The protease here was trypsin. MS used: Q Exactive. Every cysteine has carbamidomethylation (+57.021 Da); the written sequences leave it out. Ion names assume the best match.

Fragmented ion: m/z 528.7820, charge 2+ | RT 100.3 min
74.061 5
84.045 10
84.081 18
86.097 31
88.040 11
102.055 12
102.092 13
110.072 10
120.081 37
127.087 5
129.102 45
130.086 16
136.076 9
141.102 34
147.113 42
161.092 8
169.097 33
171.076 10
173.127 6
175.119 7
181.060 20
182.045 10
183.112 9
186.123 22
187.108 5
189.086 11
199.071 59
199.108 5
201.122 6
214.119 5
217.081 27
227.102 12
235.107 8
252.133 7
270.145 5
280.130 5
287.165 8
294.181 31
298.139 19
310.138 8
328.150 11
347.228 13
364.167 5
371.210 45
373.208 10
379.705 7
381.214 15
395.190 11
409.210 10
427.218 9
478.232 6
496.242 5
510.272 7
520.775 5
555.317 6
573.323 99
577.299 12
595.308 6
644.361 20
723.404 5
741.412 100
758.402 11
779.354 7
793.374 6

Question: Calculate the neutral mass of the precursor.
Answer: The m/z less the proton mass (1.00728), all multiplied by 2, is 1055.549 Da.

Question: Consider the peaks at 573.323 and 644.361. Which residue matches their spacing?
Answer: The gap amounts to 71.038; the matching residue is alanine (A) at residue mass 71.037.

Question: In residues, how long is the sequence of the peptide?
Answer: A total of 10 residues.

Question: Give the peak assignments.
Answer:
147.113  y1
347.228  y3
573.323  y5
287.165  y5^2
644.361  y6
741.412  y7
371.210  y7^2
217.081  b2
129.102  y1-H2O
130.086  y1-NH3
555.317  y5-H2O
723.404  y7-H2O
199.071  b2-H2O
298.139  b3-H2O
395.190  b4-H2O
793.374  b8-H2O
102.055  a1
189.086  a2
141.102  internal PA-CO
169.097  internal PA
173.127  internal TV-CO
183.112  internal TV-H2O
187.108  internal SV
199.108  internal PE-CO
201.122  internal TV
227.102  internal PE
310.138  internal PET-H2O
328.150  internal PET
427.218  internal PETV
496.242  internal PAPET
595.308  internal PAPETV
74.061  T immonium
84.045  E-H2O immonium
84.081  K-NH3 immonium

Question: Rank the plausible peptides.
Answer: ESVPAPETVK
Certainty: near certain

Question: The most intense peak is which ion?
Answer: For m/z 741.412, the assignment is y7: the last 7 residues (PAPETVK), charge 1+.

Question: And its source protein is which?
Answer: FILIA-N KH-like domain-containing protein (si:ch73-366l1.5, A0A286YA42), residues 239 to 248.

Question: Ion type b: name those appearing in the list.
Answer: b2.

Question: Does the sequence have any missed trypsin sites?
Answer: None.